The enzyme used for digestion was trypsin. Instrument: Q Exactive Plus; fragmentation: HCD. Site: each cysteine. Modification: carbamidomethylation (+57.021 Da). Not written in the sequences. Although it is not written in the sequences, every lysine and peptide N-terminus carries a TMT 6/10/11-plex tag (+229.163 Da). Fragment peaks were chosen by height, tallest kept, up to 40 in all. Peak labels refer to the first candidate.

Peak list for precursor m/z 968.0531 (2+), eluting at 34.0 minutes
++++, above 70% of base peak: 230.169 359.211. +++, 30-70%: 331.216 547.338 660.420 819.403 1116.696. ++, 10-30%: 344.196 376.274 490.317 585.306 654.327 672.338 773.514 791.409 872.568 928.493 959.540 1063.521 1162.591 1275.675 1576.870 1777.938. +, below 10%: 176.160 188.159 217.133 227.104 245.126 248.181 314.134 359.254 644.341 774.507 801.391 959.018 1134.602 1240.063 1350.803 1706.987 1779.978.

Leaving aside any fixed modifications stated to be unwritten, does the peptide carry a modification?
No, nothing to report.

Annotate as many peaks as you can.
b1 at 359.211 | intact tag at 230.169 | y4 at 660.420 | a1 at 331.216 | y3 at 547.338 | y8 at 1116.696 | b5 at 819.403 | b3 at 585.306 | b4 at 672.338 | a5 at 791.409 | y12 at 1576.870 | parent-NH3²⁺ at 959.540 | y1 at 376.274 | b7 at 1063.521 | PFV internal at 344.196 | y2 at 490.317 | b8 at 1162.591 | b4-H2O at 654.327 | y6 at 872.568 | b9 at 1275.675 | FP-CO internal at 217.133 | b5-H2O at 801.391 | y10 at 1350.803 | PES internal at 314.134 | FP internal at 245.126 | a4 at 644.341 | a8 at 1134.602 | PE internal at 227.104

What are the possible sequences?
EPESFPFVILGNK, 99%

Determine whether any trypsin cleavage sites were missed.
It has none.

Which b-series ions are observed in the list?
b1, b3, b4, b5, b7, b8 and b9.

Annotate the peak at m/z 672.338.
Ion: b4. m/z: 672.338. Corresponds to the first 4 residues (EPES), charge 1+.